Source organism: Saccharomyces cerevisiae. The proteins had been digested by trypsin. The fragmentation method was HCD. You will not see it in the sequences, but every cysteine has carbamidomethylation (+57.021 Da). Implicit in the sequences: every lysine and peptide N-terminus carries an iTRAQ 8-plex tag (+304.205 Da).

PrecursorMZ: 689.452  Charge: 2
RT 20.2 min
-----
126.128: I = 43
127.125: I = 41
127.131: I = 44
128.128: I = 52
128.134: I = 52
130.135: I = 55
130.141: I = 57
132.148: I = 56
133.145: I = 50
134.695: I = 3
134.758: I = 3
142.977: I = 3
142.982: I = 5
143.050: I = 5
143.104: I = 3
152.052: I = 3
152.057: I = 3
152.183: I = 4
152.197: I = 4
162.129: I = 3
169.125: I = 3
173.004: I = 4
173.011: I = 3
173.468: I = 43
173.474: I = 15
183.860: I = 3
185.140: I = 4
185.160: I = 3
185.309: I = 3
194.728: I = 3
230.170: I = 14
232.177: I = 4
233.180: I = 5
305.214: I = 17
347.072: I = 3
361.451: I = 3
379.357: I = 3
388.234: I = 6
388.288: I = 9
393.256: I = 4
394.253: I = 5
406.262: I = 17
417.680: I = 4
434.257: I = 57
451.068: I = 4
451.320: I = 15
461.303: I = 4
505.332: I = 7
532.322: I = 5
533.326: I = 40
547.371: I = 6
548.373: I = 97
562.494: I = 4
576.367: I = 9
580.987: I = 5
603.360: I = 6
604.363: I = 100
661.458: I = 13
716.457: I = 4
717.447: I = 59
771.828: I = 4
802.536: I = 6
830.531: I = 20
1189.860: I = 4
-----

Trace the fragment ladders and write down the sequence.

Precursor: m/z 689.452; charge: 2+; neutral mass: 1376.889 Da.

y ions in order from the C-terminus, measured from water plus a proton (19.018):
y1 451.320: +432.302 = K(+304.21)
y2 548.373: +97.053 = P
y3 661.458: +113.085 = L/I
Remaining mass between the last y ion and MH+: 716.44 = a gap of unknown composition

b ions in order from the N-terminus, measured from a proton (1.007):
b1 434.257: +433.250 = E with the terminal +304.21
b2 533.326: +99.069 = V
b3 604.363: +71.037 = A
b4 717.447: +113.084 = L/I
b5 830.531: +113.084 = L/I
Subtract the last b ion from the whole peptide (MH+, less water): 529.36 = tentatively K(+304.21) + P, order unknown

The match is EVAIIPK (calculated mass 1376.885 Da). The masses do not tell L from I, so that choice is not read from the ladders.

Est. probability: 99%
Peak labels:
cleaved tag: 305.214
a1: 406.262
b1: 434.257
y1: 451.320
a2: 505.332
b2: 533.326
y2: 548.373
a3: 576.367
b3: 604.363
y3: 661.458
b4: 717.447
a5: 802.536
b5: 830.531